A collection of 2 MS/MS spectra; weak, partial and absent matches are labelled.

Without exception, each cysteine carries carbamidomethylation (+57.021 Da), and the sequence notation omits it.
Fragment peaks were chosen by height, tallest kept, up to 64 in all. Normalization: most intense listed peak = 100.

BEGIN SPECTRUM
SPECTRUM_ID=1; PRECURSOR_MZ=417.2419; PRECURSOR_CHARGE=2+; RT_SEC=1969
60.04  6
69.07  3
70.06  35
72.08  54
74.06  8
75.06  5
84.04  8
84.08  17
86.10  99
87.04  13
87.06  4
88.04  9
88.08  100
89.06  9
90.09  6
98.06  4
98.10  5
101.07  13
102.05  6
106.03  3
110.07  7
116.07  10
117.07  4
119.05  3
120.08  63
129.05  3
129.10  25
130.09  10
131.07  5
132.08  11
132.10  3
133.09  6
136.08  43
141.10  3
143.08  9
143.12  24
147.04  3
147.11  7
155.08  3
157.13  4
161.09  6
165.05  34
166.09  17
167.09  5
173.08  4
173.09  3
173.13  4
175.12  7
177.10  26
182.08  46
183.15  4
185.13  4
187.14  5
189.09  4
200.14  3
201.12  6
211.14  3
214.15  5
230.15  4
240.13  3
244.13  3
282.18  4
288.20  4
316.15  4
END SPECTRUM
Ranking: no confident match

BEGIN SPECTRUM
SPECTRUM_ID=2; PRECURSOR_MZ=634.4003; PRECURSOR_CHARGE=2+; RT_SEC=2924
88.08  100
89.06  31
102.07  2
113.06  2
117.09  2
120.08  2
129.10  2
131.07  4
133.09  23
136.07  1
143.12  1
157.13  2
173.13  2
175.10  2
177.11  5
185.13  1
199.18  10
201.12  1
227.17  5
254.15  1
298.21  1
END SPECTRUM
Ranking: no confident match

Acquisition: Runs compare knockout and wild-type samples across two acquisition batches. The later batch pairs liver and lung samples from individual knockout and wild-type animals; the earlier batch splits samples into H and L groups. Digestion enzyme: trypsin. Fragmentation used: HCD.